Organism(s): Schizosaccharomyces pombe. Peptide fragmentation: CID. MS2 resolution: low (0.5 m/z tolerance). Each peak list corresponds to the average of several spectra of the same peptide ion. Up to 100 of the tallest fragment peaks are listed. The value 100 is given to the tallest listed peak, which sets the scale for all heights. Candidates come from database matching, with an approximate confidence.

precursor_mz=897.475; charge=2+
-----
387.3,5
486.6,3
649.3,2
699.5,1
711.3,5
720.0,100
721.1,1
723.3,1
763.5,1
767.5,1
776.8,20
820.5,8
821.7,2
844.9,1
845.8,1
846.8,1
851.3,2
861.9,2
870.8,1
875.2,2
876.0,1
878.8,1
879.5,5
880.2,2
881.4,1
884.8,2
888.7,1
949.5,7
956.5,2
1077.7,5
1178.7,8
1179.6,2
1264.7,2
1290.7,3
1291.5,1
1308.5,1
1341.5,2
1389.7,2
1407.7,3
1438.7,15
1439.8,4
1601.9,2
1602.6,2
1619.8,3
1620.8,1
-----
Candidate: ELLPYTQEGNYVLVR
Assignment confidence: 0.99
PTMs: none; Organism: Schizosaccharomyces pombe; Order not fixed by the main ion series: E1-L2, P4-Y5, N10-Y11, L13-V14
Interpreted peaks:
387.3  y3
486.6  y4
720.0  y12²⁺
763.5  y6
776.8  y13²⁺
820.5  y7
949.5  y8
1077.7  y9
1178.7  y10
1179.6  y10+i
1290.7  b11-H2O
1389.7  b12-H2O
1407.7  b12
1438.7  y12
1439.8  y12+i
1619.8  b14
1620.8  b14+i